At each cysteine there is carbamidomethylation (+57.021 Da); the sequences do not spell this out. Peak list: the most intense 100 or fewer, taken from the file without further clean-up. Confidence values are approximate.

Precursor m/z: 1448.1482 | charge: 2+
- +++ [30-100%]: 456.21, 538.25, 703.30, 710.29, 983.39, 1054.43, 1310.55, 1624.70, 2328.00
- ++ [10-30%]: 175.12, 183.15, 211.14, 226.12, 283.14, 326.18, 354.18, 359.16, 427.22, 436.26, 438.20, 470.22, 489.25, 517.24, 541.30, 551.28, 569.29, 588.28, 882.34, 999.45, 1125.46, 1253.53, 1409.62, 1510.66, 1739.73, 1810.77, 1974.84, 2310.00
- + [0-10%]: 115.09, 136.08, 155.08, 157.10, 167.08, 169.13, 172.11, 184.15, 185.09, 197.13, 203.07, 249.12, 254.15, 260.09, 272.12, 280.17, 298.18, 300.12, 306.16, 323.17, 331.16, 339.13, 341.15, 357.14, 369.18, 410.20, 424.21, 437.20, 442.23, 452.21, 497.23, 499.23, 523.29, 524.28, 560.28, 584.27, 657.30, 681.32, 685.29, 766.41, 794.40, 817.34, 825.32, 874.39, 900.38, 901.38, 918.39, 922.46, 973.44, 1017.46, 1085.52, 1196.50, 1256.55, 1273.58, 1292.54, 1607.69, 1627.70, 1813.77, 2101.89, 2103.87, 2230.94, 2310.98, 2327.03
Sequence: VGDSPIPGAGAYADNTVGGAAATGDGDTMMR
Reliability: secure
Alternatives: n/a
Monoisotopic mass: 2894.2811 Da
Precursor mass error: +0.3 ppm
Matched intensity: 68%
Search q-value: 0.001
Measured neutral mass: 2894.282 Da
Assignments: 175.12 = y1, 306.16 = y2, 437.20 = y3, 538.25 = y4, 710.29 = y6, 825.32 = y7, 882.34 = y8, 983.39 = y9, 1054.43 = y10, 1125.46 = y11, 1196.50 = y12, 1253.53 = y13, 1310.55 = y14, 1409.62 = y15, 1510.66 = y16, 1624.70 = y17, 1739.73 = y18, 1810.77 = y19, 2101.89 = y22, 157.10 = b2, 272.12 = b3, 359.16 = b4, 456.21 = b5, 569.29 = b6, 794.40 = b9, 922.46 = b11, 1085.52 = b12, 1292.54 = y14-H2O, 1607.69 = y17-NH3, 341.15 = b4-H2O, 438.20 = b5-H2O, 551.28 = b6-H2O, 331.16 = a4, 541.30 = a6, 155.08 = PG internal, 167.08 = SP-H2O internal, 183.15 = PI-CO internal, 185.09 = SP internal, 203.07 = DS internal, 211.14 = PI internal, 226.12 = PGA internal, 260.09 = GDS internal, 280.17 = SPI-H2O internal, 283.14 = PGAG internal, 298.18 = SPI internal, 300.12 = DSP internal, 354.18 = PGAGA internal, 357.14 = GDSP internal, 436.26 = PIPGA internal, 517.24 = PGAGAY internal, 136.08 = Y immonium, 184.15 = PI-CO internal 13C

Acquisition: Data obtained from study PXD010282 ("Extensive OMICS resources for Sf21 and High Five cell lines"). Organisms in this study: Spodoptera frugiperda and Trichoplusia ni. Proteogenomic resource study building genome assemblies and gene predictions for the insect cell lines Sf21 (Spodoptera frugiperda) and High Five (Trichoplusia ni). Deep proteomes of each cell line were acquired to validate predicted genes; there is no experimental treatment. Recorded for this sample: strain: Sf21; material: cells; extract: tryptic peptides, high pH reversed-phase prefractionated; method: MaxQuant Andromeda peak list, HCD FTMS. The digestion used trypsin. Processing: isotope clusters collapsed and converted to charge 1; other peaks left as measured.